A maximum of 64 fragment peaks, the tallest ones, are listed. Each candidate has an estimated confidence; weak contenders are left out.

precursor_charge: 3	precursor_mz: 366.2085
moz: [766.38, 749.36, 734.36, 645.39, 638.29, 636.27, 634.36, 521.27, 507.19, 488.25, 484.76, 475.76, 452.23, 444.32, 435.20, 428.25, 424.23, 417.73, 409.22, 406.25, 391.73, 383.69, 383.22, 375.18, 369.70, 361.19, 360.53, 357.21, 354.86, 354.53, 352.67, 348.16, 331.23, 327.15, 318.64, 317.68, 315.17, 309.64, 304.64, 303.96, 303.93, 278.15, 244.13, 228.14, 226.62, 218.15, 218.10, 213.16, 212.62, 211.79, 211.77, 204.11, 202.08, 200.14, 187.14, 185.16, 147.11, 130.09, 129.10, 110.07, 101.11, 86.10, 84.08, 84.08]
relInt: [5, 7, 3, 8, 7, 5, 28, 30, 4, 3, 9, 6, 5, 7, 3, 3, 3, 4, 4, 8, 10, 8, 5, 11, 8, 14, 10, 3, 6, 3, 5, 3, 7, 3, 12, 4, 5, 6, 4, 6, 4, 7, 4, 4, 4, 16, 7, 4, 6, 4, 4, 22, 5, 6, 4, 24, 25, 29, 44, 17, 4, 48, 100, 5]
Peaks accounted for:
147.11	y1
218.15	y2
331.23	y3
444.32	y4
645.39	y6
391.73	y7^2
484.76	y9^2
244.13	b2
315.17	b3
452.23	b4
226.62	b4^2
327.15	b6^2
766.38	b7
383.69	b7^2
475.76	b9^2
129.10	y1-H2O
130.09	y1-NH3
200.14	y2-H2O
435.20	b4-NH3
218.10	b4-NH3^2
636.27	b6-NH3
318.64	b6-NH3^2
749.36	b7-NH3
375.18	b7-NH3^2
101.11	a1
424.23	a4
360.53	prec-NH3^3
202.08	int SN
228.14	int NL
84.08	imm. K-NH3
86.10	imm. L/I
110.07	imm. H
Candidates:
#1 KDAHSNLLAK, 0.99
Mods: none
Monoisotopic mass: 1095.6037 Da
Error: +0.0 ppm
Share of listed intensity explained: 64%
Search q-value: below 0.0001
Protein's organism: Mus musculus
Measured neutral mass: 1095.604 Da
Order not shown by the fragments: S5-N6

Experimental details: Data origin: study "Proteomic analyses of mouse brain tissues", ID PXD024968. The origin of the sample is Mus musculus. Cleaved with trypsin. MS2 spectra: HCD, acquired on Q Exactive HF.